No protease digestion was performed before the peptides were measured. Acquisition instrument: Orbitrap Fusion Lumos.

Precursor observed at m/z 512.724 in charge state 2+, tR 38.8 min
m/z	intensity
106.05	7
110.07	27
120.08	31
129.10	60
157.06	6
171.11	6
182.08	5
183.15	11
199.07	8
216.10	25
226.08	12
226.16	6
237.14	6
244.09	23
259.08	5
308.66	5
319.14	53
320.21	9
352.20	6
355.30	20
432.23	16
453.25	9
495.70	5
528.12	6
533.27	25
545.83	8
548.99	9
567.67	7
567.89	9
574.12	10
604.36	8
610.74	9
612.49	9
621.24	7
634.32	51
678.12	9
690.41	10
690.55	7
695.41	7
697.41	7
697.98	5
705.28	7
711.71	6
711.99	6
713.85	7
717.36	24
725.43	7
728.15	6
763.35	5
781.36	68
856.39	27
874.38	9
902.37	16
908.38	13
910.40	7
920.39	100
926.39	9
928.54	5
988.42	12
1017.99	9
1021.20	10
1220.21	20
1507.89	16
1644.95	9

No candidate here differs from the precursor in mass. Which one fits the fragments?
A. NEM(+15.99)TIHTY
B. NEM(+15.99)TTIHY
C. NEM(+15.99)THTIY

NEM(+15.99)TTIHY, choice B.

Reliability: 99%
Peak assignments: 781.36 y6; 319.14 y2; 634.32 y5; 110.07 imm H; 216.10 a2; 533.27 y4; 717.36 y6-CH4SO; 244.09 b2; 432.23 y3; 226.08 b2-H2O; 453.25 internal TTIH; 910.40 y7; 352.20 internal TIH; 182.08 y1; 308.66 y5-H2O 2+; 763.35 y6-H2O